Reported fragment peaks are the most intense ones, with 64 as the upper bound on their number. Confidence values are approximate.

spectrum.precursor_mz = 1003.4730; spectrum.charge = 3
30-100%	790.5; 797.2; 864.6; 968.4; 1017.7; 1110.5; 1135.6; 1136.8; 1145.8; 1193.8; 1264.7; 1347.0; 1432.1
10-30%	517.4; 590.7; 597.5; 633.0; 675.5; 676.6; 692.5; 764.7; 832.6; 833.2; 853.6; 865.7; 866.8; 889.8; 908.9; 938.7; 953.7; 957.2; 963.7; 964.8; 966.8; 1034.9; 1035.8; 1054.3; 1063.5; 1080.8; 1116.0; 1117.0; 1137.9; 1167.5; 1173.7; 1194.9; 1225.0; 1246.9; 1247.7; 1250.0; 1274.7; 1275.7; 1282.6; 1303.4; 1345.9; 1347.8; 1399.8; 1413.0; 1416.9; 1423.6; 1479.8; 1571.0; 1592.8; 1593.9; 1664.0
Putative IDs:
1) (cam)-SC(cam)VLFNC(cam)AALASQIAAEQNLDNDEGLK (prob. 0.50)
Labelled peaks: b4 517.4, y6 675.5, y7 790.5, b14²⁺ 797.2, b15²⁺ 832.6, y17²⁺ 908.9, b7 938.7, y9 1017.7, b9 1080.8, b20²⁺ 1110.5, y10 1145.8, b10 1193.8, b10 iso1 1194.9, b22²⁺ 1225.0, y23²⁺ or b11-H2O 1246.9, b11 1264.7, y11 1274.7, y24²⁺ 1303.4, y12 1345.9, b24²⁺ 1347.0, y13 1416.9, b26²⁺ 1432.1, b13 1479.8, b14 1592.8, b14 iso1 1593.9, b15 1664.0

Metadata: Species sampled: Homo sapiens. Sample conditions: strain: MDA-MB-231; material: cells; extract: avidin pulldown of biotinylated proteins. Proteins were subjected to digestion with trypsin. The instrument used was LTQ Orbitrap Velos. MS2 resolution: low (0.5 m/z tolerance).